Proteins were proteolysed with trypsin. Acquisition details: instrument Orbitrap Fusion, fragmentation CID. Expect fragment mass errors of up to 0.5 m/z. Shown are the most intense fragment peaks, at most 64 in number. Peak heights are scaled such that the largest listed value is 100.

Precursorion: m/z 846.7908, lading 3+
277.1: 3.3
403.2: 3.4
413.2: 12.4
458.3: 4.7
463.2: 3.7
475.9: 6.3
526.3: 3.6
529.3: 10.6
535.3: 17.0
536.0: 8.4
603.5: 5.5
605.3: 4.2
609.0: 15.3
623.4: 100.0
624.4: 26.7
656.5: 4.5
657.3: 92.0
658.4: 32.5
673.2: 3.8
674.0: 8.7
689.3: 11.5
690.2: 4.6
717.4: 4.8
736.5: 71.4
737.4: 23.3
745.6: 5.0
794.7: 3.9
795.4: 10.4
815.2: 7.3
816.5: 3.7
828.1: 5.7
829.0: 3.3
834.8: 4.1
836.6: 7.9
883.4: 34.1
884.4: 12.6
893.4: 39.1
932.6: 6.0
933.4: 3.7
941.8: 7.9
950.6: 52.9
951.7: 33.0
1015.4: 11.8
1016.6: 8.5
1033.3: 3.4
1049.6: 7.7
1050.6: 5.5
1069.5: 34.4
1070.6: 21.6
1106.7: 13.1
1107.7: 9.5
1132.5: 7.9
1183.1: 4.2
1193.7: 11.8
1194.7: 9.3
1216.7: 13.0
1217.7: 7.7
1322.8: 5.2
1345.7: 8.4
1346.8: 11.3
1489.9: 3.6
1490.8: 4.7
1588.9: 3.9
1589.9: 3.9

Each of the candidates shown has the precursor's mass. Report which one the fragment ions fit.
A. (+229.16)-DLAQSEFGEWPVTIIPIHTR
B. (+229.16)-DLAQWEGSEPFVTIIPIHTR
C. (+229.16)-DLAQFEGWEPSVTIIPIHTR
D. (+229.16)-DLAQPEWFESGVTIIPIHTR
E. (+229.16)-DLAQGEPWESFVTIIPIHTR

D - (+229.16)-DLAQPEWFESGVTIIPIHTR. Compare the matched b and y ions: 14 for A, 14 for B, 15 for C, 23 for D and 14 for E.

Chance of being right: 99%
Peaks accounted for: 413.2 y3, 458.3 b2, 475.9 y8++, 526.3 y4, 529.3 b3, 535.3 b7++, 605.3 y5-H2O, 609.0 b8++, 623.4 y5, 624.4 y5 iso1, 657.3 b4, 658.4 b4 iso1, 736.5 y6, 745.6 b11++, 795.4 b12++, 836.6 b13-H2O++, 883.4 b6, 884.4 b6 iso1, 893.4 y15++, 950.6 y8, 951.7 y8 iso1, 1049.6 y9, 1050.6 y9 iso1, 1069.5 b7, 1070.6 b7 iso1, 1106.7 y10, 1107.7 y10 iso1, 1193.7 y11, 1194.7 y11 iso1, 1216.7 b8, 1217.7 b8 iso1, 1322.8 y12, 1345.7 b9, 1588.9 b12, 1589.9 b12 iso1